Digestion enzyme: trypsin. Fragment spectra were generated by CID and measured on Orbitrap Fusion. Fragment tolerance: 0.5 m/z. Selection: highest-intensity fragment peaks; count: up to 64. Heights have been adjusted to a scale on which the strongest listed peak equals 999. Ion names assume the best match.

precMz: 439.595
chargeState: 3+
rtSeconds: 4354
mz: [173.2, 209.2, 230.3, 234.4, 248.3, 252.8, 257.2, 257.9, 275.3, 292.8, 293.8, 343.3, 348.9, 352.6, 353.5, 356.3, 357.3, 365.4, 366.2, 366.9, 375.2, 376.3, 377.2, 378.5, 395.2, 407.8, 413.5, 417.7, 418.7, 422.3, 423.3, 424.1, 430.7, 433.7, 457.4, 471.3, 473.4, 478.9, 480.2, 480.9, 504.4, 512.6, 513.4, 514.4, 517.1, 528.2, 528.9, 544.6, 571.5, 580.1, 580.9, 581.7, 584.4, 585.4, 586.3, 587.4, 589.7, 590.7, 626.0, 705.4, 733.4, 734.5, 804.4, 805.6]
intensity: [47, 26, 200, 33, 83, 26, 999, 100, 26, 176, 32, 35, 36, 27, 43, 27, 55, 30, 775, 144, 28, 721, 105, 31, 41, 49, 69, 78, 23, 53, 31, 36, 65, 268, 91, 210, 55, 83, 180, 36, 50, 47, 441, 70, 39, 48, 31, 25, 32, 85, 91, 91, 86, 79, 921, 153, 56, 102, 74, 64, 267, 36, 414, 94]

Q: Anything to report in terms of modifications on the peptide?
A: Yes, the peptide has a TMT 6/10/11-plex tag on the N-terminus and a TMT 6/10/11-plex tag on K7.

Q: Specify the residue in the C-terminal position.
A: Lysine (K).

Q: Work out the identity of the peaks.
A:
y1 +K(+229.16)	376.3
y2 +H	513.4
y2++	257.2
y3 +A	584.4
y3++	292.8
y4++ +F	366.2
b1 +(+229.16)-L	343.3
b2 +Q	471.3
b3 +D	586.3
b4 +F	733.4
b5 +A	804.4
y6-H2O++	478.9
precursor-H2O+++	433.7
y1 M+1	377.2
y2 M+1	514.4
b3 M+1	587.4
b4 M+1	734.5
b5 M+1	805.6

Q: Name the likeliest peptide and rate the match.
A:
1) (+229.16)-LQDFAHK(+229.16), 0.99